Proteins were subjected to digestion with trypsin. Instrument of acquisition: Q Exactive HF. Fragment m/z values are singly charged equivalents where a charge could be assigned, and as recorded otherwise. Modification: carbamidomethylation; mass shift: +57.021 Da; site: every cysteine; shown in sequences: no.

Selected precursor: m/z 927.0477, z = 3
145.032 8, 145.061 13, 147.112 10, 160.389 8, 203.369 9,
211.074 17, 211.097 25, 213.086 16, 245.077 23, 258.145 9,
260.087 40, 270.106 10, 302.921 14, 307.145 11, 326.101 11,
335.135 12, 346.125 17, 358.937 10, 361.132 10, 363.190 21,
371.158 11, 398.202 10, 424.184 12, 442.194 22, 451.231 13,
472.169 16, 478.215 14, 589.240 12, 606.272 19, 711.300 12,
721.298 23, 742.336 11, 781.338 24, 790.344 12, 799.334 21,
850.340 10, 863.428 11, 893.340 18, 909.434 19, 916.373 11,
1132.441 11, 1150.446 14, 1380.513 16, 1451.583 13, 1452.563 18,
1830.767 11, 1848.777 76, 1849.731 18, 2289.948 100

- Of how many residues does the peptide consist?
  27 amino acid residues.

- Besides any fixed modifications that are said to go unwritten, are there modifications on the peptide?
  The answer is no.

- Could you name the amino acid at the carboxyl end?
  K (lysine).

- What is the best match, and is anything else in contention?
  SGDETPGSEAPGDKATEEQGDDQDSEK
Confidence: firm

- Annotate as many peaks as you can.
  y1: 147.112
y3: 363.190
y4: 478.215
y5: 606.272
y6: 721.298
y8: 893.340
y10: 1150.446
y12: 1380.513
y13: 1451.583
y14++: 790.344
y17: 1848.777
y22: 2289.948
b2: 145.061
b3: 260.087
y2-H2O: 258.145
y5-NH3: 589.240
y10-H2O: 1132.441
y14-H2O++: 781.338
y17-H2O: 1830.767
y17-NH3++: 916.373
b5-H2O: 472.169
int DE: 245.077
int PGD: 270.106
int DET: 346.125
int PGSE: 371.158
int PGDK: 398.202
int PGSEA: 442.194

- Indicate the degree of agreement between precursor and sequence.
  theoretical_mz=927.0481; error=-0.4 ppm.